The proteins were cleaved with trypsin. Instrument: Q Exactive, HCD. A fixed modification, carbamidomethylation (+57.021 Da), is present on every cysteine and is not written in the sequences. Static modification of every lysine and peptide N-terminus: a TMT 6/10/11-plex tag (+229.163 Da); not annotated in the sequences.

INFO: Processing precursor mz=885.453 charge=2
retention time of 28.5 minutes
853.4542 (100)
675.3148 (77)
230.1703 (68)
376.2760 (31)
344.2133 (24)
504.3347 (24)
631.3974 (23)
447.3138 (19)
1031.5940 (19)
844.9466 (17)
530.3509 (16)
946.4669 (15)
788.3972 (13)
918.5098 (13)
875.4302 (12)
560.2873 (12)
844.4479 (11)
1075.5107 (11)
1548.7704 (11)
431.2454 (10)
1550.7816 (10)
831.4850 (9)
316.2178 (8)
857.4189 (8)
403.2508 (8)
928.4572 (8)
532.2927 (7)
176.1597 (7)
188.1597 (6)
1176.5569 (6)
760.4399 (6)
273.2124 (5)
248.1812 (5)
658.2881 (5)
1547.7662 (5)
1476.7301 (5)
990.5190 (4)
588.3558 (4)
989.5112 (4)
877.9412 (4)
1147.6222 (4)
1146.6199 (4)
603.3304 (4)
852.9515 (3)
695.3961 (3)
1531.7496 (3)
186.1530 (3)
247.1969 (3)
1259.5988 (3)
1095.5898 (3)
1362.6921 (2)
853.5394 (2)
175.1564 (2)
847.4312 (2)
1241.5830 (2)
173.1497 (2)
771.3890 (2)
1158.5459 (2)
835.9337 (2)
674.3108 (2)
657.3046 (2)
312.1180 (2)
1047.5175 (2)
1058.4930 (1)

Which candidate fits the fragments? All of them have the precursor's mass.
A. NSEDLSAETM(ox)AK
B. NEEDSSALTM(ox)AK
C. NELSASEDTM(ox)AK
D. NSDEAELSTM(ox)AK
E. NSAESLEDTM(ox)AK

A, namely NSEDLSAETM(ox)AK.

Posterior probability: 99%
Assigned peaks: 230.1703 = intact tag; 316.2178 = a1; 344.2133 = b1; 376.2760 = y1; 403.2508 = a2; 431.2454 = b2; 447.3138 = y2; 530.3509 = y3-CH4SO; 532.2927 = a3; 560.2873 = b3; 631.3974 = y4-CH4SO; 657.3046 = b4-H2O; 658.2881 = b4-NH3; 675.3148 = b4; 695.3961 = y4; 760.4399 = y5-CH4SO; 788.3972 = b5; 847.4312 = a6; 853.4542 = parent-CH4SO^2; 857.4189 = b6-H2O; 875.4302 = b6; 918.5098 = y7-CH4SO; 928.4572 = b7-H2O; 946.4669 = b7; 1031.5940 = y8-CH4SO; 1047.5175 = a8; 1058.4930 = b8-NH3; 1075.5107 = b8; 1095.5898 = y8; 1146.6199 = y9-CH4SO; 1147.6222 = y9-CH4SO+i; 1158.5459 = b9-H2O; 1176.5569 = b9; 1259.5988 = b10-CH4SO; 1362.6921 = y11-CH4SO